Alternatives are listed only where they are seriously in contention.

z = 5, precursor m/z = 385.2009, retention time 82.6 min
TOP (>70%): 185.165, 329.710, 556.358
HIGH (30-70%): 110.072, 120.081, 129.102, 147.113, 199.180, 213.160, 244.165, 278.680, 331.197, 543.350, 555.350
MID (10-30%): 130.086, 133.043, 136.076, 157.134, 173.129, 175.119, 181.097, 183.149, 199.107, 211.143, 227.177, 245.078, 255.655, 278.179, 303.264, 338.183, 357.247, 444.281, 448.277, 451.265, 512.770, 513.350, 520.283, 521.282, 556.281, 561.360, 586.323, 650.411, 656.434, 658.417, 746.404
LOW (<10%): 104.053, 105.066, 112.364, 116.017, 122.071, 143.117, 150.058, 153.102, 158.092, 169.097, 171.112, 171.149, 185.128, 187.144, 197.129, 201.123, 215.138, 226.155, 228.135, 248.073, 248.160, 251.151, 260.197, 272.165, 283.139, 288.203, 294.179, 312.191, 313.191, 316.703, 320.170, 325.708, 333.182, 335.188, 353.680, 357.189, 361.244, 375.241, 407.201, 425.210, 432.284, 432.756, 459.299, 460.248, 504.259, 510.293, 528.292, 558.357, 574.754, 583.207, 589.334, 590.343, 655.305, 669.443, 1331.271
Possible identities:
* LSLHSLC[Carbamidomethyl]SC[Carbamidomethyl]DVHRPLK [98%]
PTMs: carbamidomethylation on C7 and carbamidomethylation on C9; Theoretical neutral mass: 1920.9662 Da; Precursor error: +1.0 ppm; Explained intensity: 20%; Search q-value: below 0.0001; Protein: Copine-6 (CPNE6, O95741); Protein's organism: Homo sapiens; Residues the ladder does not order: L1-S2, L3-H4, S5-C7
Labelled peaks: 110.07 [imm H] | 129.10 [y1-H2O] | 130.09 [y1-NH3] | 133.04 [imm C(cam)] | 147.11 [y1] | 173.13 [a2] | 201.12 [b2] | 260.20 [y2] | 325.71 [y5^2+] | 357.25 [y3] | 375.24 [y6^2+] | 432.76 [y7^2+] | 451.27 [b4] | 504.26 [y8-NH3^2+] | 512.77 [y8^2+] | 513.35 [y4] | 520.28 [b5-H2O] | 556.28 [y9^2+] | 650.41 [y5]

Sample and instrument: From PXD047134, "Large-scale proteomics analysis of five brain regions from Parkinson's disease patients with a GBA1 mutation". Organism(s): Homo sapiens. Tissue lysed in 5% SDS, S-Trap digestion with trypsin, nanoUPLC C18 (T3 HSS) 150 min gradient, Q Exactive HFX, data-dependent acquisition Top20. The sample: material: brain tissue; clinical group: control. Enzyme used for proteolysis: trypsin. Spectra were acquired by HCD fragmentation.